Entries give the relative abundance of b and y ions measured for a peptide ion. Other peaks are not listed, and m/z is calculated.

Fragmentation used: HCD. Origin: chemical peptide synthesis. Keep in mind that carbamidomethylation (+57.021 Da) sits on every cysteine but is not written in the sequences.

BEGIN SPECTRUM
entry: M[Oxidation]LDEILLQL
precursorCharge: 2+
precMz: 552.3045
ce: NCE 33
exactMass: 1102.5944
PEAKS
[132.102, 664] [y1];
[260.160, 274] [y2];
[261.127, 416] [b2];
[376.154, 260] [b3];
[505.196, 791] [b4];
[618.280, 1000] [b5];
[731.364, 392] [b6]
END SPECTRUM

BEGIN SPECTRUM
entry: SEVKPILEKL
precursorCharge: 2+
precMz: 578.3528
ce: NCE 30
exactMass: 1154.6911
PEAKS
[132.102, 58] [y1];
[217.082, 793] [b2];
[260.197, 515] [y2];
[316.150, 199] [b3];
[356.734, 54] [y6^2];
[389.239, 152] [y3];
[420.781, 90] [y7^2];
[444.245, 47] [b4];
[448.758, 16] [b8^2];
[470.315, 266] [y8^2];
[502.324, 135] [y4];
[512.805, 57] [b9^2];
[534.837, 35] [y9^2];
[541.298, 46] [b5];
[615.408, 36] [y5];
[654.382, 190] [b6];
[712.460, 1000] [y6];
[767.466, 296] [b7];
[840.555, 354] [y7];
[896.509, 710] [b8];
[939.624, 227] [y8];
[1024.604, 39] [b9]
END SPECTRUM

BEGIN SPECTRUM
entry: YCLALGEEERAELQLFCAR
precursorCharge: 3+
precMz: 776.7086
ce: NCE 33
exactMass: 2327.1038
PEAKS
[175.119, 75] [y1];
[246.156, 17] [y2];
[324.101, 432] [b2];
[406.187, 33] [y3];
[437.185, 141] [b3];
[508.222, 81] [b4];
[553.255, 49] [y4];
[632.335, 99] [y10^2];
[666.339, 44] [y5];
[696.856, 147] [y11^2];
[761.378, 123] [y12^2];
[794.398, 45] [y6];
[825.899, 57] [y13^2];
[854.410, 833] [y14^2];
[907.482, 84] [y7];
[910.952, 625] [y15^2];
[946.470, 864] [y16^2];
[1003.012, 1000] [y17^2];
[1036.524, 33] [y8];
[1083.028, 196] [y18^2];
[1107.562, 53] [y9]
END SPECTRUM

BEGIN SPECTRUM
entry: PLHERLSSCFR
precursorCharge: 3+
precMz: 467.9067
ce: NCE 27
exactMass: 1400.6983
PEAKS
[175.119, 42] [y1];
[211.144, 66] [b2];
[317.177, 17] [b5^2];
[348.203, 17] [b3];
[463.237, 34] [y7^2];
[527.759, 177] [y8^2];
[569.250, 6] [y4];
[596.288, 1000] [y9^2];
[652.830, 471] [y10^2];
[656.282, 18] [y5];
[769.366, 21] [y6]
END SPECTRUM

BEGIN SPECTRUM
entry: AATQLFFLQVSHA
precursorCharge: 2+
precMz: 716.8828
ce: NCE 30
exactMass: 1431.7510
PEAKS
[143.081, 171] [b2];
[227.114, 272] [y2];
[244.129, 123] [b3];
[314.146, 321] [y3];
[372.188, 205] [b4];
[413.214, 238] [y4];
[485.272, 190] [b5];
[632.340, 55] [b6];
[654.357, 332] [y6];
[672.359, 211] [b12^2];
[801.425, 478] [y7];
[948.494, 1000] [y8];
[1061.578, 481] [y9];
[1189.636, 102] [y10]
END SPECTRUM

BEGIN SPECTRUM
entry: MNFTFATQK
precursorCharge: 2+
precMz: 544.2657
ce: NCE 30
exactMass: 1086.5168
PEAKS
[147.113, 131] [y1];
[246.091, 936] [b2];
[275.171, 145] [y2];
[297.666, 8] [y5^2];
[348.190, 16] [y6^2];
[376.219, 314] [y3];
[393.159, 153] [b3];
[421.724, 30] [y7^2];
[447.256, 369] [y4];
[478.745, 10] [y8^2];
[494.207, 27] [b4];
[594.325, 771] [y5];
[695.372, 841] [y6];
[842.441, 1000] [y7];
[956.484, 556] [y8]
END SPECTRUM

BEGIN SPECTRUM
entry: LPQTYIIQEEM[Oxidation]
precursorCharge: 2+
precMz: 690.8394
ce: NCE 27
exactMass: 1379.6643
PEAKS
[166.053, 1000] [y1];
[211.144, 25] [b2];
[295.096, 294] [y2];
[339.203, 31] [b3];
[424.138, 113] [y3];
[440.250, 71] [b4];
[552.197, 213] [y4];
[603.314, 388] [b5];
[665.281, 134] [y5];
[716.398, 589] [b6];
[778.365, 27] [y6];
[829.482, 302] [b7];
[957.540, 196] [b8];
[1086.583, 148] [b9];
[1215.626, 124] [b10]
END SPECTRUM

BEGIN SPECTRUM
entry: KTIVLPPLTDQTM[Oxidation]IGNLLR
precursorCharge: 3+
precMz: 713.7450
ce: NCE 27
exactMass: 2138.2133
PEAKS
[175.119, 646] [y1];
[288.203, 299] [y2];
[326.723, 255] [b6^2];
[401.287, 107] [y3];
[442.302, 117] [b4];
[467.263, 210] [y8^2];
[555.386, 872] [b5];
[572.352, 667] [y5];
[652.439, 119] [b6];
[654.382, 101] [b12^2];
[685.436, 287] [y6];
[727.900, 125] [b13^2];
[744.398, 142] [y13^2];
[792.924, 1000] [y14^2];
[832.471, 217] [y7];
[862.576, 140] [b8];
[933.519, 239] [y8]
END SPECTRUM